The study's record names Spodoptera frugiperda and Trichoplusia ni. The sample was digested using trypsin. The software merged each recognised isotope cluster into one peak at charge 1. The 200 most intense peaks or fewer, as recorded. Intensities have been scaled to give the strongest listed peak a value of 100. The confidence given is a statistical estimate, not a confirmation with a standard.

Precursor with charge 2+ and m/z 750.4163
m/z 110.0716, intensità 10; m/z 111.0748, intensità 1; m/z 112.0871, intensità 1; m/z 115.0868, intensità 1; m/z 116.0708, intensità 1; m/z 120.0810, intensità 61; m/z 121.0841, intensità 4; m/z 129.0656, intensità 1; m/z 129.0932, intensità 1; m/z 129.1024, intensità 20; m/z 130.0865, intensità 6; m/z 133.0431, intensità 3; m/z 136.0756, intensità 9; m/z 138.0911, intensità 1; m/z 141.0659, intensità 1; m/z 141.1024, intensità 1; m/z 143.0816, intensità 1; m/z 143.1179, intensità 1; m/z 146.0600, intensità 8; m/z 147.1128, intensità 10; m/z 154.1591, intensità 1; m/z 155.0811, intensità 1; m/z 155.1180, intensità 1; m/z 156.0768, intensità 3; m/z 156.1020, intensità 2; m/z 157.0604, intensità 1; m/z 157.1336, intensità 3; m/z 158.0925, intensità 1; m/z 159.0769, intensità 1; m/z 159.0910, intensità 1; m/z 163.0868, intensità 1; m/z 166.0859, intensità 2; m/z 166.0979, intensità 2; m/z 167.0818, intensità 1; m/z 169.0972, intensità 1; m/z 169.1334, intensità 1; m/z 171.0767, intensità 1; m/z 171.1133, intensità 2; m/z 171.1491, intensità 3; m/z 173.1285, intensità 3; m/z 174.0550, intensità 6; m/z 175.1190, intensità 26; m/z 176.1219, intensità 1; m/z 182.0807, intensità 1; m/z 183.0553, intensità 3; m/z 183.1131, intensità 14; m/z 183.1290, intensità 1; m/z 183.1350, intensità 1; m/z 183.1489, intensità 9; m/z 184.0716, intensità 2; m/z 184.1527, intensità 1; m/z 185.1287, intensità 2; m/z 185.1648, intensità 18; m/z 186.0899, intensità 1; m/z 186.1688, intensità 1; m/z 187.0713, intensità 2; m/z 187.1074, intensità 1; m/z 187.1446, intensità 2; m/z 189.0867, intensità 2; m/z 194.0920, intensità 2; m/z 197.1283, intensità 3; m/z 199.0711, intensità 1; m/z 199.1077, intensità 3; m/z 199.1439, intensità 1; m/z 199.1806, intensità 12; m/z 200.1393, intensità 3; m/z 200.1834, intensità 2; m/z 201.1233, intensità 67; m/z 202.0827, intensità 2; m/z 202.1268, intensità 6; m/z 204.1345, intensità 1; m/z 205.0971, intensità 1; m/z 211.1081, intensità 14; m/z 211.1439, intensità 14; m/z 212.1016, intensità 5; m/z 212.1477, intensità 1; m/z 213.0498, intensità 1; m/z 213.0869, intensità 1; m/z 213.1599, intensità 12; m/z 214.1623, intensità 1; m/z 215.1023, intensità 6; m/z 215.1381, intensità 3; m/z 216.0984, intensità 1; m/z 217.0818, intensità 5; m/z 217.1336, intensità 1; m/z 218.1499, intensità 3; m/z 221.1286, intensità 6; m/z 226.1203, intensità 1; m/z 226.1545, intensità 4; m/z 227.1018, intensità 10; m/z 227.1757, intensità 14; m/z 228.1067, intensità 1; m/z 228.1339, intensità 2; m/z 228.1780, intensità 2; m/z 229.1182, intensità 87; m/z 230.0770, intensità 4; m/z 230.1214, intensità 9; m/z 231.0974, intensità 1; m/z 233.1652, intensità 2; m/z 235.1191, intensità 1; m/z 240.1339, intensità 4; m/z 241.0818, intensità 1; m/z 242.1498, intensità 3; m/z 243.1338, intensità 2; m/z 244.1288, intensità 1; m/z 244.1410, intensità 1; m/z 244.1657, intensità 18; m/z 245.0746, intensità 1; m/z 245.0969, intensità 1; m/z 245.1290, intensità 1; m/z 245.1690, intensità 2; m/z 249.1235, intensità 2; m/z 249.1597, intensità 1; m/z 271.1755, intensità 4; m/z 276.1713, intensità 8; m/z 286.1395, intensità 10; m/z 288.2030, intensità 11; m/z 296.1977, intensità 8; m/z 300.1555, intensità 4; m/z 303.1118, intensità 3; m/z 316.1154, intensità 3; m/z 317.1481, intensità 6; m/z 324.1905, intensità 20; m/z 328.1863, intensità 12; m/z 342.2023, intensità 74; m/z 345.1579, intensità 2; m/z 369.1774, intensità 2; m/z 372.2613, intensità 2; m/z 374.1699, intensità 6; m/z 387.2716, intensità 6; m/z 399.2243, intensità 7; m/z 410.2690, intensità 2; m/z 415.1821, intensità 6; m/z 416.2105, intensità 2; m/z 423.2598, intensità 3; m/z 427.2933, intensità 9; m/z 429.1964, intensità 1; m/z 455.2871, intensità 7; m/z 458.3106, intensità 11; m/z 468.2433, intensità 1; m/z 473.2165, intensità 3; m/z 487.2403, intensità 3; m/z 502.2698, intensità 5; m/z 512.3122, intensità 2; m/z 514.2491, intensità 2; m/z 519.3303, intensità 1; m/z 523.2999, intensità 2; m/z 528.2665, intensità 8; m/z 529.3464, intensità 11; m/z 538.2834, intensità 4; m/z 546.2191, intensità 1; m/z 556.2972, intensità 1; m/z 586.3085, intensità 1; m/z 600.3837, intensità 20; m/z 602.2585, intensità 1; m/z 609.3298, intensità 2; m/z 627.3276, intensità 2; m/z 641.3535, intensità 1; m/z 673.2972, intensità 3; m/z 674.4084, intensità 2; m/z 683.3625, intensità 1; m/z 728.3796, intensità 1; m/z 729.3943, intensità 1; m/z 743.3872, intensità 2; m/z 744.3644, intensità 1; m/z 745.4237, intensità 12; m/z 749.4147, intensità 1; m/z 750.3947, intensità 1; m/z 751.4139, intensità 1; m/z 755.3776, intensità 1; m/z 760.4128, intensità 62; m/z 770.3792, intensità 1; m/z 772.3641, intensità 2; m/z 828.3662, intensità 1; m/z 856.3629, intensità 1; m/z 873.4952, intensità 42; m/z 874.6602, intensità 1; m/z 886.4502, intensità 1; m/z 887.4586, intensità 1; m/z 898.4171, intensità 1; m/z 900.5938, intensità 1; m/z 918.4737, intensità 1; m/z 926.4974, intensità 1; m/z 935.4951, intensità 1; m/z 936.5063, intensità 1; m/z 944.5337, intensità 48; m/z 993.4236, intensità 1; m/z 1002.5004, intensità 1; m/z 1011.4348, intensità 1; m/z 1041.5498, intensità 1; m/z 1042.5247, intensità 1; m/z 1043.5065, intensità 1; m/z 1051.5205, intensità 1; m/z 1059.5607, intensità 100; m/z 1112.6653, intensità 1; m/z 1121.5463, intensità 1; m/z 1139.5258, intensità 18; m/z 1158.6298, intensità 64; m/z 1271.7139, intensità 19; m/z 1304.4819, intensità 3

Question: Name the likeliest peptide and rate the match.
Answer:
* EVIVDALC(cam)AAAVLR (prob. 99%)

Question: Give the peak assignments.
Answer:
m/z 175.1190: y1
m/z 288.2030: y2
m/z 387.2716: y3
m/z 458.3106: y4
m/z 529.3464: y5
m/z 600.3837: y6
m/z 760.4128: y7
m/z 873.4952: y8
m/z 944.5337: y9
m/z 1059.5607: y10
m/z 1158.6298: y11
m/z 1271.7139: y12
m/z 229.1182: b2
m/z 342.2023: b3
m/z 556.2972: b5
m/z 1042.5247: b10
m/z 158.0925: y1-NH3
m/z 271.1755: y2-NH3
m/z 743.3872: y7-NH3
m/z 1041.5498: y10-H2O
m/z 211.1081: b2-H2O
m/z 324.1905: b3-H2O
m/z 423.2598: b4-H2O
m/z 538.2834: b5-H2O
m/z 609.3298: b6-H2O
m/z 201.1233: a2
m/z 115.0868: int AA-CO
m/z 143.0816: int AA
m/z 143.1179: int AV-CO
m/z 157.1336: int AL-CO
m/z 159.0769: int DA-CO
m/z 171.1133: int AV
m/z 185.1287: int AL
m/z 185.1648: int VI-CO
m/z 187.0713: int DA
m/z 187.1074: int VD-CO
m/z 213.1599: int VI
m/z 215.1023: int VD
m/z 242.1498: int AAV
m/z 286.1395: int VDA
m/z 300.1555: int DAL
m/z 303.1118: int C(cam)AA
m/z 328.1863: int IVD
m/z 345.1579: int ALC(cam)
m/z 399.2243: int IVDA
m/z 112.0871: R-NH3 immonium
m/z 133.0431: C(cam) immonium
m/z 176.1219: y1 isotope
m/z 186.1688: int VI-CO isotope
m/z 202.1268: a2 isotope
m/z 214.1623: int VI isotope
m/z 230.1214: b2 isotope

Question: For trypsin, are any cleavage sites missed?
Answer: No site was missed.

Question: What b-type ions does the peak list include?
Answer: b2, b3, b5 and b10.

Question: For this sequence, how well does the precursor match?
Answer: Computed m/z 750.4162, giving +0.2 ppm error.

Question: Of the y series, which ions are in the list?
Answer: y1, y2, y3, y4, y5, y6, y7, y8, y9, y10, y11 and y12.